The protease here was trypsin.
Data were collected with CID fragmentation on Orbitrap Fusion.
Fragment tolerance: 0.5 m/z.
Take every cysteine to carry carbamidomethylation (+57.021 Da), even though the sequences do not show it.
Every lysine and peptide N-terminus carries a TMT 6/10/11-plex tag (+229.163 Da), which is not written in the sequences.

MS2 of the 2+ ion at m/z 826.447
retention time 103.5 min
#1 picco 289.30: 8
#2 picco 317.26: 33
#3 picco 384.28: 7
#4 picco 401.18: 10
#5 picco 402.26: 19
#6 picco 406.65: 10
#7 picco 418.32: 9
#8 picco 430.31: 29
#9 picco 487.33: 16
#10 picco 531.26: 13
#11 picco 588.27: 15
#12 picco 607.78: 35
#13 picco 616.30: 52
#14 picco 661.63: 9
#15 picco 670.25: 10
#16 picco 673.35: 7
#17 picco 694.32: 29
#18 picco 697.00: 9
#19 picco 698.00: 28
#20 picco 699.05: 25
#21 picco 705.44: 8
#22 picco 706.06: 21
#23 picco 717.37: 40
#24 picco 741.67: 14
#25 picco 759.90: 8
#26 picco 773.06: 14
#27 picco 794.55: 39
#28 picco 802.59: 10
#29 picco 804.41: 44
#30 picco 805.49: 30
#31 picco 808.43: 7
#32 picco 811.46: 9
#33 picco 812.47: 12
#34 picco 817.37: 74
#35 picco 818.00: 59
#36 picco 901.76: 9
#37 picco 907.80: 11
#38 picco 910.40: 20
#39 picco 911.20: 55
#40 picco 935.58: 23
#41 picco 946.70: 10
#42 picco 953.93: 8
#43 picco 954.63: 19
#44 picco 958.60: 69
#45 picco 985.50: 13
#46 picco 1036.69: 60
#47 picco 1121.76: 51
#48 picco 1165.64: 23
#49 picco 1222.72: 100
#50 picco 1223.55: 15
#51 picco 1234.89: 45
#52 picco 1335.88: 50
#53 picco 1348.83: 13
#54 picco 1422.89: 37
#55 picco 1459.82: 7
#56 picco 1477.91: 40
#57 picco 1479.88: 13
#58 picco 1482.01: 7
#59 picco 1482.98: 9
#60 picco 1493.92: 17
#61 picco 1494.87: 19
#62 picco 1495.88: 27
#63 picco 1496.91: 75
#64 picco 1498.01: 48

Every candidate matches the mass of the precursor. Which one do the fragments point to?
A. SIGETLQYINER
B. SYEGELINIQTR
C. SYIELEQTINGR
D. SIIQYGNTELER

Option A, SIGETLQYINER. The number of matched b and y ions is 18 for A, 3 for B, 4 for C and 7 for D.

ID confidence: very strong
Peak identities: 418.32 y3; 531.26 y4; 694.32 y5; 935.58 y7; 1036.69 y8; 1165.64 y9; 1222.72 y10; 1335.88 y11; 317.26 b1; 430.31 b2; 487.33 b3; 616.30 b4; 717.37 b5; 958.60 b7; 1121.76 b8; 1234.89 b9; 1348.83 b10; 1477.91 b11; 401.18 y3-17; 812.47 b6-18; 1459.82 b11-18; 289.30 a1; 402.26 a2; 802.59 a6; 817.37 p-18^2+; 1223.55 y10 M+1